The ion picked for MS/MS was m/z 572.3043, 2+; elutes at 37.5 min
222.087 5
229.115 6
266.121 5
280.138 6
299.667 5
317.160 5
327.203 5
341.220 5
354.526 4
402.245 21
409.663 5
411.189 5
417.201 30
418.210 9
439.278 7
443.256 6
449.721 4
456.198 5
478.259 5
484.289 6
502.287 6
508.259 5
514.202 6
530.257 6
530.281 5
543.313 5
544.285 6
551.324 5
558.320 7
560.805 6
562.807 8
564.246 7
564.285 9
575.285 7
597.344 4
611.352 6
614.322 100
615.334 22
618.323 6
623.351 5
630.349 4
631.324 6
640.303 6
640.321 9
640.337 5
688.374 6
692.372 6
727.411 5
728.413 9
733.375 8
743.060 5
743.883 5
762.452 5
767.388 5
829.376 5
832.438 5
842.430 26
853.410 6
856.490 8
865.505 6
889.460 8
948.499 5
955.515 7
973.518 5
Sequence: TSLDIPDVQR - 0.99
Formula: C48H82N14O18
Monoisotopic mass: 1142.5932 Da
Intensity explained: 38%
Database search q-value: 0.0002
Protein's organism: Phocaeicola dorei
Order taken from the database: T1-S2, P6-D7, V8-R10
Identified fragments:
402.25 y3
417.20 b4
478.26 y8 2+
502.29 a5
530.28 b5
614.32 y5
727.41 y6
842.43 y7
955.52 y8

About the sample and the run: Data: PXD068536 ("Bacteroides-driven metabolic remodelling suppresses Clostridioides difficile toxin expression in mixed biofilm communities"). The sample was taken from Phocaeicola dorei CL02T00C15. Sample conditions: strain: CL02T00C15; medium: SAB+ broth. Cleaved with trypsin. Run on timsTOF Pro.